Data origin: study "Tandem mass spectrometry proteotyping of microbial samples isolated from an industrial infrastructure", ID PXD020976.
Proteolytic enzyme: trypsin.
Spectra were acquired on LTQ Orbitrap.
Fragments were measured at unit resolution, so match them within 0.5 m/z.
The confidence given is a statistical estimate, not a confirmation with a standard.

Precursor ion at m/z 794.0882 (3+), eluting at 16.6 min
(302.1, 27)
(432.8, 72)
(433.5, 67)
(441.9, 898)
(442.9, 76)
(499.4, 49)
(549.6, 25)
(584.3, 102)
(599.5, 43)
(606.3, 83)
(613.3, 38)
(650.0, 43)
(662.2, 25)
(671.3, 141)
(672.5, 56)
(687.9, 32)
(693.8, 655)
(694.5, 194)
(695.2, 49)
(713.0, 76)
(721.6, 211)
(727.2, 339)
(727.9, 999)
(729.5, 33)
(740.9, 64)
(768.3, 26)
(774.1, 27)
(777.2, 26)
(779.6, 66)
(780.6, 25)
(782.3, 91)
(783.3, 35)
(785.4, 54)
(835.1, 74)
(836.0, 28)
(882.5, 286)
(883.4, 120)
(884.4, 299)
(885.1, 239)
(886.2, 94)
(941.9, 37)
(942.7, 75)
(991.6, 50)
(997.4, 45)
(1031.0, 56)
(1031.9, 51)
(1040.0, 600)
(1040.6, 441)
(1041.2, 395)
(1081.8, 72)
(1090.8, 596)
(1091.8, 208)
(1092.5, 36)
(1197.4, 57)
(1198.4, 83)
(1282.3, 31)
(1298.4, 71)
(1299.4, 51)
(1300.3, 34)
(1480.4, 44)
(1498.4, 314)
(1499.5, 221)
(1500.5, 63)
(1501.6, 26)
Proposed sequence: TVTPVDVGRDELTDPNSPLAKR, probability 99%
Share of listed intensity explained: 50%; Protein match: Peptidoglycan-associated lipoprotein (pal, A0A2N4TX27); Protein positions: 48-69; Order taken from the database: T1-V2, G8-E11, L12-T13, P18-R22
Ions assigned:
584.3 y5
671.3 y6 +S
785.4 y7 +N
882.5 y8 +P
441.9 y8(2+)
997.4 y9 +D
606.3 y11(2+) +LT
835.1 y15(2+)
884.4 y16(2+) +V
941.9 y17(2+) +D
991.6 y18(2+) +V
1040.0 y19(2+) +P
693.8 y19(3+)
1090.8 y20(2+) +T
727.2 y20(3+)
302.1 b3 +TVT
613.3 b6 +PVD
740.9 b14-H2O(2+)
721.6 y20-H2O(3+) or y20-NH3(3+)
672.5 y6+i
883.4 y8+i